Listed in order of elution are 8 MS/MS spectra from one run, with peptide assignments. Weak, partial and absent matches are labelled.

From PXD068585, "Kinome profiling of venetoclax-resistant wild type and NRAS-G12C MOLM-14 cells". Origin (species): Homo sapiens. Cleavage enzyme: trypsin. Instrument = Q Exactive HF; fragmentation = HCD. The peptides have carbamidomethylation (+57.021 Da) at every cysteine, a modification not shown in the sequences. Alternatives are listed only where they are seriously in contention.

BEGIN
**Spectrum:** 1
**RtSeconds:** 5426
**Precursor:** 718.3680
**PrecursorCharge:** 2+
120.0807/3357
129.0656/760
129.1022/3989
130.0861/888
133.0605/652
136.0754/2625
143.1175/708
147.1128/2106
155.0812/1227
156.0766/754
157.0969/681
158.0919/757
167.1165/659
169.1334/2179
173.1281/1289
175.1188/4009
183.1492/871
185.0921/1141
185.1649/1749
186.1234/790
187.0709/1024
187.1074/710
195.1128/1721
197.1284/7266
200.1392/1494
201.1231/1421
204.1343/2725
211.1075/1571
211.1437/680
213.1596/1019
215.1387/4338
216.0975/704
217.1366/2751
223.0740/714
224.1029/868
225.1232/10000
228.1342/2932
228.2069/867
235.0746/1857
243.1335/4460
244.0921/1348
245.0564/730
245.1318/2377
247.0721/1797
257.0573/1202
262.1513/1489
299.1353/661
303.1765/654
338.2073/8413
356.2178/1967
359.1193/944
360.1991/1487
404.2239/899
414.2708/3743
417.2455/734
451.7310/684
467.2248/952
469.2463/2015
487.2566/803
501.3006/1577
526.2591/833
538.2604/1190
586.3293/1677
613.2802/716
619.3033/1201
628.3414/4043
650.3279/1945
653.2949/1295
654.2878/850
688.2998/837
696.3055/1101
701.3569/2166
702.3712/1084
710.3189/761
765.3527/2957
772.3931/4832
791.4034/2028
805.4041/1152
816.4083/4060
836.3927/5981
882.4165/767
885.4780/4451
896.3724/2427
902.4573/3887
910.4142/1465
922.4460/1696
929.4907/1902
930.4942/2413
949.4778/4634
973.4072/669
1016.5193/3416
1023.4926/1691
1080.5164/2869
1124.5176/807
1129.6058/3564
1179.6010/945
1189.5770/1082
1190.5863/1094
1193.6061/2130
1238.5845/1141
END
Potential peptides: {"[Acetyl]-TVLMLADQM[Oxidation]ISR": 0.65, "something unlisted": 0.35}
Peak assignments: 158.0919 y1-NH3, 175.1188 y1, 215.1387 a2, 225.1232 b2-H2O, 243.1335 b2, 262.1513 y2, 338.2073 b3-H2O, 356.2178 b3, 469.2463 b4-H2O, 487.2566 b4, 586.3293 y5-CH4SO, 650.3279 y5, 701.3569 y6-CH4SO, 765.3527 y6, 772.3931 y7-CH4SO, 836.3927 y7, 885.4780 y8-CH4SO, 949.4778 y8, 1016.5193 y9-CH4SO, 1080.5164 y9, 1129.6058 y10-CH4SO, 1193.6061 y10

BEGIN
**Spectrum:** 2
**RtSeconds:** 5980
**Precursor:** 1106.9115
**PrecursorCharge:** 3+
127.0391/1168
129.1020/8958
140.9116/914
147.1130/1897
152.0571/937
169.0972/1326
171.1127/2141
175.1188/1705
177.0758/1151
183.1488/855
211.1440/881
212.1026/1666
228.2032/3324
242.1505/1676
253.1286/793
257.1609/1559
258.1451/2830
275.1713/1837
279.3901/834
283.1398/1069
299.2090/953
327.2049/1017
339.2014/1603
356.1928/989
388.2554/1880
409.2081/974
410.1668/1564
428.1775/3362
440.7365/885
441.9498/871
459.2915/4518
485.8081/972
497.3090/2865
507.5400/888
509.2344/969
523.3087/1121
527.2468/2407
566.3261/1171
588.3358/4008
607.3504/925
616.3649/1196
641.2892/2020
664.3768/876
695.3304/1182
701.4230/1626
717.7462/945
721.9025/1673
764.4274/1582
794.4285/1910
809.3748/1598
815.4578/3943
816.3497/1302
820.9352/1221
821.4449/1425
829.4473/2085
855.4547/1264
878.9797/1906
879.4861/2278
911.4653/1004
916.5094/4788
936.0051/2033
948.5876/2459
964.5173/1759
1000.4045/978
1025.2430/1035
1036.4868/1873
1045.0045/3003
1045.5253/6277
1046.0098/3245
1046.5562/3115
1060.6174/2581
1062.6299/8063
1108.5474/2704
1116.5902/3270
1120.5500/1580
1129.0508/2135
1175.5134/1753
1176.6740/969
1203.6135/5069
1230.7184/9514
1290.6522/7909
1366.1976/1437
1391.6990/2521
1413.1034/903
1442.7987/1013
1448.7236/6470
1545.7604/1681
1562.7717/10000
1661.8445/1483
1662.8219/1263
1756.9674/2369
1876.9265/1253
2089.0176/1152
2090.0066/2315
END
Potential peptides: {"[Acetyl]-KKPTPIQLNPAPDGSAVNGTSSAETNLEALQK": 0.85, "something unlisted": 0.15}
Protein: Dual specificity mitogen-activated protein kinase kinase 1 (MAP2K1, Q02750)
Peak assignments: 129.1020 y1-H2O, 147.1130 y1, 169.0972 int PA, 171.1127 b1, 183.1488 int PI-CO, 211.1440 int PI, 212.1026 int NP, 242.1505 int IQ, 257.1609 y2-H2O, 258.1451 y2-NH3, 275.1713 y2, 283.1398 int NPA, 299.2090 b2, 327.2049 int KPT, 339.2014 int PIQ, 356.1928 int QLN, 388.2554 y3, 428.1775 int PDGSA, 459.2915 y4, 497.3090 b4, 523.3087 b9-NH3^2, 527.2468 int PDGSAV, 566.3261 int PIQLN, 588.3358 y5, 607.3504 b11-NH3^2, 701.4230 y6, 721.9025 b13^2, 815.4578 y7, 820.9352 b16-NH3^2, 829.4473 b16^2, 878.9797 b17^2, 879.4861 b17^2+i, 916.5094 y8, 936.0051 b18^2, 948.5876 b8, 964.5173 b19^2, 1036.4868 y21-NH3^2, 1045.0045 y21^2, 1062.6299 b9, 1116.5902 y10, 1129.0508 y23^2, 1203.6135 y11, 1230.7184 b11, 1290.6522 y12, 1366.1976 b27^2, 1391.6990 y13, 1442.7987 b13, 1448.7236 y14, 1562.7717 y15, 1661.8445 y16, 1756.9674 b17, 1876.9265 y19, 2089.0176 y21, 2090.0066 y21+i

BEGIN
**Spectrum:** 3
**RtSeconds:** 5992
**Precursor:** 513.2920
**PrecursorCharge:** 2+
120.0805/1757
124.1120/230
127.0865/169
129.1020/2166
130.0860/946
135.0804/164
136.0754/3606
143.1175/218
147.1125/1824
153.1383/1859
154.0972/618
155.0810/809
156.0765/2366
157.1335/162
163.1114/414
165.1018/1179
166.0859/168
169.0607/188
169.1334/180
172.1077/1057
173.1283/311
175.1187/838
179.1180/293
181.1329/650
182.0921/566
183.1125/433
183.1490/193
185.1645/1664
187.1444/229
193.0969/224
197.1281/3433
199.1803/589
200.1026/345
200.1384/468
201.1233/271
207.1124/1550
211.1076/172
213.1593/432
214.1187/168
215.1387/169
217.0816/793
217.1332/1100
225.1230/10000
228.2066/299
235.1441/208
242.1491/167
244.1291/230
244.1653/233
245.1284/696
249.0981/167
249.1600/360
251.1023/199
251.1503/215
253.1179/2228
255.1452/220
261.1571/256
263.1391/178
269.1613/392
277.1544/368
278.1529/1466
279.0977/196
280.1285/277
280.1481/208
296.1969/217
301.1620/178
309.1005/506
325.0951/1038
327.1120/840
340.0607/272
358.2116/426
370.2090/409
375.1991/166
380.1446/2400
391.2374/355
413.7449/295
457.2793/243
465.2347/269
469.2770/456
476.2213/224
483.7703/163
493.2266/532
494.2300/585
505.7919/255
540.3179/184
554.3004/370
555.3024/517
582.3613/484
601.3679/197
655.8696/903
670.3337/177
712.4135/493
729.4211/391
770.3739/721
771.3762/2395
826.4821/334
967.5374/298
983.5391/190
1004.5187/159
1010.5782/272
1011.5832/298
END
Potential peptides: {"QAPFLVTLH": 0.90}
Protein: Ribosomal protein S6 kinase alpha-4 (RPS6KA4, O75676)
Peak assignments: 120.0805 F immonium, 156.0765 y1, 172.1077 a2, 182.0921 b2-H2O, 200.1026 b2, 235.1441 y4^2, 251.1503 y2-H2O, 269.1613 y2, 280.1285 b3-NH3, 370.2090 y3, 413.7449 y7^2, 469.2770 y4, 582.3613 y5, 826.4821 y7

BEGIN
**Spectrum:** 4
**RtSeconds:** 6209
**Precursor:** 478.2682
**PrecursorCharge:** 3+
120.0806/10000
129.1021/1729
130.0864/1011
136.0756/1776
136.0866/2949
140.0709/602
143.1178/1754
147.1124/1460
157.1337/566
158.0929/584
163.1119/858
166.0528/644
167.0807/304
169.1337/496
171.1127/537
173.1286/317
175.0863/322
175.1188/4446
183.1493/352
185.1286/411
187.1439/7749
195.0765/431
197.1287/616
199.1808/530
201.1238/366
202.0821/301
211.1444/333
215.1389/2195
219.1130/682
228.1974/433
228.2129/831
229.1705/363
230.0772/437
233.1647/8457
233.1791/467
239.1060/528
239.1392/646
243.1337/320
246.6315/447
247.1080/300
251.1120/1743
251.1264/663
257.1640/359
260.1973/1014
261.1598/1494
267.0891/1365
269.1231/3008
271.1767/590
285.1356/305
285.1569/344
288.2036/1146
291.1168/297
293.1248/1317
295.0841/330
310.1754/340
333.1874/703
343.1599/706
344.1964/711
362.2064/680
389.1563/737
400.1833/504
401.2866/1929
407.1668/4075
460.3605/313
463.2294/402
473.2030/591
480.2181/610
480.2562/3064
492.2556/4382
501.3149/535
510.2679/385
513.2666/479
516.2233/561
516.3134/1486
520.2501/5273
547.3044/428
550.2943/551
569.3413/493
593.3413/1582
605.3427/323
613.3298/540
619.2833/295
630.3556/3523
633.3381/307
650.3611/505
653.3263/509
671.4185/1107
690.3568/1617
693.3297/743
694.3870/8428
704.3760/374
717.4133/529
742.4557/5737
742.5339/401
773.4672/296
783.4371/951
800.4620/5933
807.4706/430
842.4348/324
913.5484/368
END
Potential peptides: {"[Delta:H(2)C(2)]-HENIIGINDIIR": 0.85, "something unlisted": 0.15}
Protein: Mitogen-activated protein kinase 1 (MAPK1, P28482)
Peak assignments: 136.0866 a1, 158.0929 y1-NH3, 175.1188 y1, 271.1767 y2-NH3, 285.1569 int GIN, 288.2036 y2, 293.1248 b2, 343.1599 int IND, 389.1563 b3-H2O, 400.1833 int GIND, 401.2866 y3, 407.1668 b3, 492.2556 a4, 516.3134 y4, 520.2501 b4, 605.3427 a5, 613.3298 y5-NH3, 630.3556 y5, 633.3381 b5, 690.3568 b6, 783.4371 y7-NH3, 800.4620 y7, 913.5484 y8

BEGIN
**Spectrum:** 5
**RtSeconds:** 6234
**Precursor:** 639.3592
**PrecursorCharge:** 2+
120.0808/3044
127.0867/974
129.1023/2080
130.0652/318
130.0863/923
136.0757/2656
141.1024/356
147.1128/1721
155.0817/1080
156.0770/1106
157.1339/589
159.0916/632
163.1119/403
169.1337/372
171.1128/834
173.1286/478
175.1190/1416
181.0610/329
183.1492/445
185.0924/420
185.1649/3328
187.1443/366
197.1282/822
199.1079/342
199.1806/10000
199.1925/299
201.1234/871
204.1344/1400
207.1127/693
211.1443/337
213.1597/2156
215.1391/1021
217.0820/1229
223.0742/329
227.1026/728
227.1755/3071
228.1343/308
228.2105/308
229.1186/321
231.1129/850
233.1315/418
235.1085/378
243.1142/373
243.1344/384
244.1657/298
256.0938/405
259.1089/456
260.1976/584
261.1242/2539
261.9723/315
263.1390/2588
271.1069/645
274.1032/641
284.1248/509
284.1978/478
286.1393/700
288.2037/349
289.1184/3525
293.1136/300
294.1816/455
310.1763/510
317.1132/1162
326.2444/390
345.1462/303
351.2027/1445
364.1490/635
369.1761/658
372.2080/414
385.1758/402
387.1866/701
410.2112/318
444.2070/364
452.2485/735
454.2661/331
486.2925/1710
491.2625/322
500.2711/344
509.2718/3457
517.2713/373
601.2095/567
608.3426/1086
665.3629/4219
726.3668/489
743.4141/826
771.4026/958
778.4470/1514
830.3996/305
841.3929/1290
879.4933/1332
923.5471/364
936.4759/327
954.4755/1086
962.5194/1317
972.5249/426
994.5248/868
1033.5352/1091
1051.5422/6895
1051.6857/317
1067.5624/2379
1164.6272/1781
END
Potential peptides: {"ILGDTLGVGTFGK": 0.99}
Protein: 5'-AMP-activated protein kinase catalytic subunit alpha-1 (PRKAA1, Q13131)
Peak assignments: 120.0808 F immonium, 129.1023 y1-H2O, 130.0863 y1-NH3, 147.1128 y1, 171.1128 int LG, 187.1443 int TL-CO, 197.1282 int TL-H2O, 199.1806 a2, 204.1344 y2, 215.1391 int TL, 217.0820 int DT, 227.1755 b2, 256.0938 int GDT-H2O, 274.1032 int GDT, 284.1978 b3, 286.1393 int LGD, 351.2027 y3, 387.1866 int LGDT, 452.2485 y4, 491.2625 y5-H2O, 500.2711 b5, 509.2718 y5, 517.2713 y11-H2O^2, 608.3426 y6, 665.3629 y7, 778.4470 y8, 879.4933 y9, 994.5248 y10, 1033.5352 y11-H2O, 1051.5422 y11, 1164.6272 y12

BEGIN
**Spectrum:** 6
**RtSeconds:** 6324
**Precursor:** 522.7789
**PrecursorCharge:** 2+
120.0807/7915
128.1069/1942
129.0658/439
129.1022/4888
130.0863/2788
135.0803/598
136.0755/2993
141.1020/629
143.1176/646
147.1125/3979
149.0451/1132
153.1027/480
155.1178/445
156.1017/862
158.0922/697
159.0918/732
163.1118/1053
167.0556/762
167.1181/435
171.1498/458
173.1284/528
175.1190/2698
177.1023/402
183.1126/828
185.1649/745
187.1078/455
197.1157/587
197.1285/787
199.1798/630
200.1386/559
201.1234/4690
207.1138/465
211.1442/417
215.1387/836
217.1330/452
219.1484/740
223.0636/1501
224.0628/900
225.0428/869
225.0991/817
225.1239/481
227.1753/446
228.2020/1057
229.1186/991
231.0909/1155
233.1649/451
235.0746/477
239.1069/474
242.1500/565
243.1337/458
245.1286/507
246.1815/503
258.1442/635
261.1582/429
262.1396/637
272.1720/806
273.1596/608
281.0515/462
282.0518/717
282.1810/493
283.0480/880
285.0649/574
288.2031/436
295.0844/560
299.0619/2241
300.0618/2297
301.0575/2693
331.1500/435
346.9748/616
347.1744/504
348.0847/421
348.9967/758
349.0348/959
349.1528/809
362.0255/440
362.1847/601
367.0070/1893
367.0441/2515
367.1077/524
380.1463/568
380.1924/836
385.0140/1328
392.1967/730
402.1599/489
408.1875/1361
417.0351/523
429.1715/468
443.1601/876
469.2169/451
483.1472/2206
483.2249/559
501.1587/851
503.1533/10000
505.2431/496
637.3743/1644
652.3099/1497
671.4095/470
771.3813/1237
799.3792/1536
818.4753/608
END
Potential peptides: {"[Acetyl]-LDHPFFVK": 0.70, "something unlisted": 0.30}
Peak assignments: 120.0807 F immonium, 128.1069 a1, 129.1022 y1-H2O, 130.0863 y1-NH3, 147.1125 y1, 156.1017 b1, 243.1337 a2, 246.1815 y2, 380.1924 a3, 392.1967 int PFF, 408.1875 b3, 505.2431 b4, 637.3743 y5, 652.3099 b5, 771.3813 a6, 799.3792 b6

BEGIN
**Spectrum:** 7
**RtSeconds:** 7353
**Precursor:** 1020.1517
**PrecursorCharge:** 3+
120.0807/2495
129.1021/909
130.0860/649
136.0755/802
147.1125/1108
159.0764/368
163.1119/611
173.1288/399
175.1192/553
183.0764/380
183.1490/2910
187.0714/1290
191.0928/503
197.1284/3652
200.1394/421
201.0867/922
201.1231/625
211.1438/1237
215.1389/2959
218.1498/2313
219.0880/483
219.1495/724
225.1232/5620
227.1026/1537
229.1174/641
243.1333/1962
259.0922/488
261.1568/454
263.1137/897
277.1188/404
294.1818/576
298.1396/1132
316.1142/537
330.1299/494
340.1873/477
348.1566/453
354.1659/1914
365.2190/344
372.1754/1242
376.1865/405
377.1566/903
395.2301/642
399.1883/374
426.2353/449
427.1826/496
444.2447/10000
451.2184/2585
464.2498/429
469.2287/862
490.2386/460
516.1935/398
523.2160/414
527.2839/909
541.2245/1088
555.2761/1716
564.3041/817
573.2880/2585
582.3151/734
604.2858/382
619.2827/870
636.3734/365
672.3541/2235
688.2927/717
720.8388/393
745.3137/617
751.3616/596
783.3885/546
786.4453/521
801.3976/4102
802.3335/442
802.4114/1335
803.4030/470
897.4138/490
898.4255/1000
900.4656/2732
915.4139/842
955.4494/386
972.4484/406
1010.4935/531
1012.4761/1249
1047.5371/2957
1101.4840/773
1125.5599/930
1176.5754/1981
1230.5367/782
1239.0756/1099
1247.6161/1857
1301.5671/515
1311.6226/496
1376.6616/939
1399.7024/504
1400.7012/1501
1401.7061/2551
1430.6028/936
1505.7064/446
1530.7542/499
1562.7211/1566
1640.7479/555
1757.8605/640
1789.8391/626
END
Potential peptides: {"[Acetyl]-SLEPLPSSGPDFGGLGEEAEFVEVEPEAK": 0.85, "something unlisted": 0.15}
Protein: Sorting and assembly machinery component 50 homolog (SAMM50, Q9Y512)
Peak assignments: 120.0807 F immonium, 129.1021 y1-H2O, 130.0860 y1-NH3, 147.1125 y1, 159.0764 int GE-CO, 183.0764 int EA-H2O, 183.1490 int PL-CO, 187.0714 int GE, 200.1394 y2-H2O, 201.0867 int EA, 201.1231 y2-NH3, 211.1438 int PL, 215.1389 a2, 218.1498 y2, 225.1232 b2-H2O, 227.1026 int EP, 229.1174 int VE, 243.1333 b2, 259.0922 int EE, 277.1188 int EF, 298.1396 int PEA, 316.1142 int GEE, 330.1299 int EEA, 340.1873 int LEP, 348.1566 int AEF, 354.1659 b3-H2O, 372.1754 b3, 376.1865 int EFV, 395.2301 int PLPS, 426.2353 y4-H2O, 427.1826 int EPEA, 444.2447 y4, 451.2184 b4-H2O, 469.2287 b4, 541.2245 int PSSGPD, 555.2761 y5-H2O, 564.3041 b5-H2O, 573.2880 y5, 582.3151 b5, 672.3541 y6, 783.3885 y7-H2O, 801.3976 y7, 900.4656 y8, 1047.5371 y9, 1176.5754 y10, 1239.0756 y24^2, 1247.6161 y11, 1376.6616 y12, 1505.7064 y13, 1562.7211 y14, 1789.8391 y17

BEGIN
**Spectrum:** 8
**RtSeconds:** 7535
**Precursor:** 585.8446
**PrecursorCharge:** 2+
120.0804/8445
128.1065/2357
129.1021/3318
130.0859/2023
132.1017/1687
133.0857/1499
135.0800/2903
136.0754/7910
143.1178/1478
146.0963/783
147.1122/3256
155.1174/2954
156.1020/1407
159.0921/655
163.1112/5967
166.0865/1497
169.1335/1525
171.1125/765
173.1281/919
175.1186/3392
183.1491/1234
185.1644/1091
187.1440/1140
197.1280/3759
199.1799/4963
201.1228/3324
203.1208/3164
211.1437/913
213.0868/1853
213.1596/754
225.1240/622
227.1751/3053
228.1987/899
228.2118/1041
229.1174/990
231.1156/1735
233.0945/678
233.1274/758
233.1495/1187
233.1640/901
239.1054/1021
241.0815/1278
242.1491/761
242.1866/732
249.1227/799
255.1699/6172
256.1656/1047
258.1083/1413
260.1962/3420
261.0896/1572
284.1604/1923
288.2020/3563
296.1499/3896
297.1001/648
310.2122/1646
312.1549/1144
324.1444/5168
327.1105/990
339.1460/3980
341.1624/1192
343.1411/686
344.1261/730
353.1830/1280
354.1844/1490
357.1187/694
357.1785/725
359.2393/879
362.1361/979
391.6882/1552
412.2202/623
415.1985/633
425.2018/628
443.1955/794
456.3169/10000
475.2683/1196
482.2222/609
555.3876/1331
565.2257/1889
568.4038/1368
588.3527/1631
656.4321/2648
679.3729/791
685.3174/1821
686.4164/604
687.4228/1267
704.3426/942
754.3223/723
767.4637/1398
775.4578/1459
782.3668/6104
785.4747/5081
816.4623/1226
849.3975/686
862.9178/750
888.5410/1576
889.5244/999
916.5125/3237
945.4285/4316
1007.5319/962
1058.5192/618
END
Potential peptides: {"[Acetyl]-IVMETVPVLK": 0.85, "something unlisted": 0.15}
Protein: NF-kappa-B essential modulator (IKBKG, Q9Y6K9)
Peak assignments: 128.1065 a1, 129.1021 y1-H2O, 130.0859 y1-NH3, 147.1122 y1, 156.1020 b1, 227.1751 a2, 242.1866 y2-H2O, 255.1699 b2, 260.1962 y2, 310.2122 int PVL, 344.1261 int MET-H2O, 362.1361 int MET, 456.3169 y4, 555.3876 y5, 656.4321 y6, 767.4637 y7-H2O, 785.4747 y7, 916.5125 y8